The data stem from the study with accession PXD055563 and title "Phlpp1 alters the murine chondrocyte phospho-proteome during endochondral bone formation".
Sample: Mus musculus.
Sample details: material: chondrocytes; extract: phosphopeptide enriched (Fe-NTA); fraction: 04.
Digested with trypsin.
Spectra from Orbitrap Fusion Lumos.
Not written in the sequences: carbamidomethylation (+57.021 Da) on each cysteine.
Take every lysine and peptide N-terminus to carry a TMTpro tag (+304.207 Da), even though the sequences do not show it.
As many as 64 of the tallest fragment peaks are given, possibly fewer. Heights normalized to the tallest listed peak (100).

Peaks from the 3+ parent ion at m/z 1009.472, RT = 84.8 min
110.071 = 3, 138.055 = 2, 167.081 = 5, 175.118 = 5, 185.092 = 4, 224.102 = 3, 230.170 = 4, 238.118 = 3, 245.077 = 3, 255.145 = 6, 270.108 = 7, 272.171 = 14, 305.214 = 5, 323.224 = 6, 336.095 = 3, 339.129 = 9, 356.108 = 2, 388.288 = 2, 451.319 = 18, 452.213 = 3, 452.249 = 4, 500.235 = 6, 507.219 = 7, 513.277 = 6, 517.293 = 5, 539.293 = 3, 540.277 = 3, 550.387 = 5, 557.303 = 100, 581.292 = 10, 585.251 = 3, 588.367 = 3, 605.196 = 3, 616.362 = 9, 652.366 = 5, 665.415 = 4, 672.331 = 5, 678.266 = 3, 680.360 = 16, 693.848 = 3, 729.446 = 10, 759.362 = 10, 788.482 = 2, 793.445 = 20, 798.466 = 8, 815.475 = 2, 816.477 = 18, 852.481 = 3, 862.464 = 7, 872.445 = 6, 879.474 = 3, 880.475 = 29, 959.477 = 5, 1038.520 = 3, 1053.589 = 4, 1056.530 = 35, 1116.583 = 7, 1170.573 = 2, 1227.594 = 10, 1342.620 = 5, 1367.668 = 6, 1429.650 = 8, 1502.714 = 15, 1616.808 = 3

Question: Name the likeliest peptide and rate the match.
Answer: M(+15.99)EVLSPAS(+79.97)PGDLSDGNPSLSDPSTPR - 95%

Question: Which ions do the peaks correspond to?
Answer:
175.118: y(1) +R
272.171: y(2) +P
557.303: y(5) +PST
672.331: y(6) +D
759.362: y(7) +S
872.445: y(8) +L
959.477: y(9) +S
1056.530: y(10) +P
1170.573: y(11) +N
1227.594: y(12) +G
1342.620: y(13) +D
1429.650: y(14) +S
452.249: b(1) +M(+15.99)
581.292: b(2) +E
680.360: b(3) +V
793.445: b(4) +L
880.475: b(5) +S
255.145: y(2)-NH3
539.293: y(5)-H2O
540.277: y(5)-NH3
1038.520: y(10)-H2O
517.293: b(2)-CH4SO
616.362: b(3)-CH4SO
729.446: b(4)-CH4SO
816.477: b(5)-CH4SO
862.464: b(5)-H2O
652.366: a(3)
852.481: a(5)
167.081: internal SP-H2O
185.092: internal SP
270.108: internal PGD
336.095: internal PAS(+79.97)
500.235: internal PSLSD
585.251: internal PGDLSD
605.196: internal PAS(+79.97)PGD
305.214: intact tag

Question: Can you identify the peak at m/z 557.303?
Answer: m/z 557.303 = y(5); the last 5 residues (PSTPR), charge 1+.

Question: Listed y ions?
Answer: y1, y2, y5, y6, y7, y8, y9, y10, y11, y12, y13 and y14.

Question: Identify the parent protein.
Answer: Myb/SANT-like DNA-binding domain-containing protein 2 (Msantd2, Q6NZR2), residues 20 to 45.

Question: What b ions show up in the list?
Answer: b1, b2, b3, b4 and b5.